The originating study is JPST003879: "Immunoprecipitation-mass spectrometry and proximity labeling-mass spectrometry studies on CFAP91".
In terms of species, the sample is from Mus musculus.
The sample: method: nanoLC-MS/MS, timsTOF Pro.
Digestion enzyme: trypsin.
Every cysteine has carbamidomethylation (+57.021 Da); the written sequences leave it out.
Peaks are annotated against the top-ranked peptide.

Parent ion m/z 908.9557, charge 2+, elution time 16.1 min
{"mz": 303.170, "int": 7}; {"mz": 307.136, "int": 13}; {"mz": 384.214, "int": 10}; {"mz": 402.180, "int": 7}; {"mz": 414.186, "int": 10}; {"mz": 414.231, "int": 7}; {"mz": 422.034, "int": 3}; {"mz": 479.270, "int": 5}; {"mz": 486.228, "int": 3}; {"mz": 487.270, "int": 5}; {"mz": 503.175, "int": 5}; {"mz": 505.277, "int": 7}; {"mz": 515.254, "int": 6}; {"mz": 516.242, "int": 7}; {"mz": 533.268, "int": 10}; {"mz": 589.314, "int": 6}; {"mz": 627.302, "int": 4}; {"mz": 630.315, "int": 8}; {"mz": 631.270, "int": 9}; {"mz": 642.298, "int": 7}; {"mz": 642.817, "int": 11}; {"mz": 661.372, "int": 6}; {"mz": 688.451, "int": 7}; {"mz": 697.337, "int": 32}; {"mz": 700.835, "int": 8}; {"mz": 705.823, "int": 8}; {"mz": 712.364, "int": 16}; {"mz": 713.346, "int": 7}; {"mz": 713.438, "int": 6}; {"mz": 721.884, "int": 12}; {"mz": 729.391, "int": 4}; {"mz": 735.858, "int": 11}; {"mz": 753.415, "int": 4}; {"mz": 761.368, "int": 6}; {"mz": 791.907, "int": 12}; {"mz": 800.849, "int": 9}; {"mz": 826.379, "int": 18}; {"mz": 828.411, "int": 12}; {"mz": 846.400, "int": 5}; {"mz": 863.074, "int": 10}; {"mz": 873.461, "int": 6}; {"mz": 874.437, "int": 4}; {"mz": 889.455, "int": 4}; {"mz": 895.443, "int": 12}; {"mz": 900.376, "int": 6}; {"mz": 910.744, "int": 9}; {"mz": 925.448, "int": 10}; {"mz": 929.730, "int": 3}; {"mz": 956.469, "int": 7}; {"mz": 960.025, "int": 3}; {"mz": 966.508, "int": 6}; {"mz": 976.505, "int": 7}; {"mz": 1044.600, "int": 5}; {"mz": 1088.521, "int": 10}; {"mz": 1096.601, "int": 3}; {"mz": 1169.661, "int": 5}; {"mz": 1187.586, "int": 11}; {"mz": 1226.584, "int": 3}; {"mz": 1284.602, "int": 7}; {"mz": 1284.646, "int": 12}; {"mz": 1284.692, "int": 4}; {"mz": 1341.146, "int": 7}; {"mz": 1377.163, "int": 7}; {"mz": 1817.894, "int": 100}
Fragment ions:
a5+	505.277
b5-H2O+	515.254
b5-NH3+	516.242
b5+	533.268
b6+	630.315
y11++	642.817
y6+	697.337
b7-NH3+	712.364
b7+	729.391
y14++	791.907
y7+	826.379
b8-H2O+	874.437
y8+	925.448
y9+	1088.521
y10+	1187.586
y11+	1284.646
Proposed peptides:
1. FSIANPVYVENVAWAH | 0.90
Precursor error: +1.3 ppm
Intensity explained: 30%
Bond coverage: 7 of 15
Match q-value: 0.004
Protein: 3 beta-hydroxysteroid dehydrogenase/Delta 5-->4-isomerase type 1 (Hsd3b1, P24815)
Position in protein: 218-233
Taxon: Mus musculus
Measured neutral mass: 1815.897 Da
Cleavage: one end was not made by the enzyme
Residues whose order the peaks leave open: F1-S2, I3-N5, N11-H16